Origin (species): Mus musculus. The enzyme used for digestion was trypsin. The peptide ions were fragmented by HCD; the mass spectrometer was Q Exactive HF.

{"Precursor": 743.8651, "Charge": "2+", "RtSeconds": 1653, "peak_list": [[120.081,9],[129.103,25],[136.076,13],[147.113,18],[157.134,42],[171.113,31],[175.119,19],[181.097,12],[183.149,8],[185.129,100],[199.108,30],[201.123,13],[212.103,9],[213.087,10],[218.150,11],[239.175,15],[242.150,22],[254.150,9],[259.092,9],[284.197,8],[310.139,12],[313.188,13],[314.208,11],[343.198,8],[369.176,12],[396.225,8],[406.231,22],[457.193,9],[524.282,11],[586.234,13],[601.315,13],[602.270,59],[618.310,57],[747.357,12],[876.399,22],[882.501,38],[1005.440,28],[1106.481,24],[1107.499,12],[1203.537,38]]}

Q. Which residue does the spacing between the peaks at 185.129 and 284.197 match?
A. A difference of 99.068 is observed; it matches valine (V), residue mass 99.068.

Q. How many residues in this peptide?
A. Its length is 14 residues.

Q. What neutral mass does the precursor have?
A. Result 1485.716 Da; calc: (m/z − 1.00728) × 2.

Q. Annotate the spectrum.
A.
* 147.11 = y1
* 218.15 = y2
* 406.23 = y4
* 618.31 = y6
* 747.36 = y7
* 876.40 = y8
* 1005.44 = y9
* 1106.48 = y10
* 1203.54 = y11
* 602.27 = y11(2+)
* 185.13 = b2
* 284.20 = b3
* 129.10 = y1-H2O
* 201.12 = y2-NH3
* 157.13 = a2
* 171.11 = AV internal
* 181.10 = PT-H2O internal
* 199.11 = PT internal
* 213.09 = PD internal
* 259.09 = EE internal
* 457.19 = PTEE internal
* 586.23 = PTEEE internal

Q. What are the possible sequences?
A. LAVPTEEEPDSTAK
Certainty: 99%

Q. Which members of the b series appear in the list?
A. b2 and b3.

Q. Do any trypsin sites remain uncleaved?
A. Missed cleavages: none.